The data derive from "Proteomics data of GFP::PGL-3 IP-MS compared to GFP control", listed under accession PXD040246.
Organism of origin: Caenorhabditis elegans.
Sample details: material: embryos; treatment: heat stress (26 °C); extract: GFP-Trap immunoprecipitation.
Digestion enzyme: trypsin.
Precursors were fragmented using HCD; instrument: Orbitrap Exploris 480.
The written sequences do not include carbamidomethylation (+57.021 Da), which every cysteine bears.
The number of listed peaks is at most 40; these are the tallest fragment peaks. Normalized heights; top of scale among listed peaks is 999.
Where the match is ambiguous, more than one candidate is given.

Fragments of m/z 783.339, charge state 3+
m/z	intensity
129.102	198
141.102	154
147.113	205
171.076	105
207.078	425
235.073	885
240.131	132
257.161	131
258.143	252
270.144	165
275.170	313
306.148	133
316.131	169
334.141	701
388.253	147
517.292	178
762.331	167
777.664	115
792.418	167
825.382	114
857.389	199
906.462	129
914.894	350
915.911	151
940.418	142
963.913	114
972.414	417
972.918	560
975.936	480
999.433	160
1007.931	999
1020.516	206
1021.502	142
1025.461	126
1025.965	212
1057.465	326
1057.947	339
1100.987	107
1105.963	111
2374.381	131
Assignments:
mz,ion
147.11,y1+
275.17,y2+
388.25,y3+
517.29,y4+
792.42,y6+
906.46,y7+
1020.52,y8+
857.39,y14++
914.89,y15++
972.41,y16++
1007.93,y17++
1057.47,y18++
1100.99,y19++
235.07,b2+
334.14,b3+
129.10,y1-H2O+
257.16,y2-H2O+
258.14,y2-NH3+
825.38,y14-CH4SO++
940.42,y16-CH4SO++
963.91,y16-NH3++
975.94,y17-CH4SO++
999.43,y17-NH3++
1025.46,y18-CH4SO++
171.08,b2-CH4SO+
270.14,b3-CH4SO+
316.13,b3-H2O+
207.08,a2+
306.15,a3+
777.66,precursor-NH3+++
972.92,y16++ isotope
1025.97,y18-CH4SO++ isotope
Assignment: M(ox)SVADDSM(ox)DSEKNNFQEIQK 0.99
Modified residues: oxidation on M1 and oxidation on M8; Chemical formula: C94H150N26O40S2; Share of listed intensity explained: 87%; Protein match: NAD-dependent protein deacetylase sir-2.1 (sir-2.1, Q21921); Species: Caenorhabditis elegans; Precursor neutral mass: 2346.995 Da; Order not shown by the fragments: S7-K12, F15-Q16